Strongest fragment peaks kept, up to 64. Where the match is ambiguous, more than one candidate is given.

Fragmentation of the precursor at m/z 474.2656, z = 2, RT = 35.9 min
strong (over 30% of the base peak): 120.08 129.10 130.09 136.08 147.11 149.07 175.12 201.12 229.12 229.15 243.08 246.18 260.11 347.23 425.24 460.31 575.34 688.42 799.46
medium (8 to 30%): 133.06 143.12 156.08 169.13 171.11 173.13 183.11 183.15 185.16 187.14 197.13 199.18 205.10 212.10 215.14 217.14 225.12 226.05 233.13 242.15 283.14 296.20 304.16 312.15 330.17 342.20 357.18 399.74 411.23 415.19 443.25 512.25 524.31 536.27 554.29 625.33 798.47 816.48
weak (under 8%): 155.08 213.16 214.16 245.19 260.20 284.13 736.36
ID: MQLDITVK (prob. 0.99)
Explained intensity: 62%
Backbone bonds with an ion: 7 of 7
Organism: Mus musculus
Specificity: one end was not made by the enzyme
Order taken from the database: none
Peak assignments: 129.10 is y1-H2O, 130.09 is y1-NH3, 147.11 is y1, 173.13 is int(TV-CO), 183.11 is int(TV-H2O), 187.14 is int(IT-CO), 197.13 is int(IT-H2O), 201.12 is int(TV), 214.16 is int(QL-CO), 215.14 is int(IT), 229.12 is int(LD), 229.15 is y2-NH3, 242.15 is int(QL), 243.08 is b2-NH3, 246.18 is y2, 260.11 is b2, 312.15 is int(DIT-H2O), 330.17 is int(DIT), 342.20 is int(LDI), 347.23 is y3, 357.18 is int(QLD), 399.74 is y7-H2O++, 443.25 is int(LDIT), 460.31 is y4, 575.34 is y5, 688.42 is y6, 798.47 is y7-H2O, 799.46 is y7-NH3, 816.48 is y7

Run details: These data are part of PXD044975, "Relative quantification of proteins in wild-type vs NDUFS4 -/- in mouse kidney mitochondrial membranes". The biological material was derived from Mus musculus. Conditions of this sample: material: kidney mitochondrial membranes; genotype: Ndufs4 knockout (-/-); health: Leigh syndrome model; time: age 4-5 weeks. Proteins were subjected to digestion with trypsin. Instrument and fragmentation method: Q Exactive HF, HCD.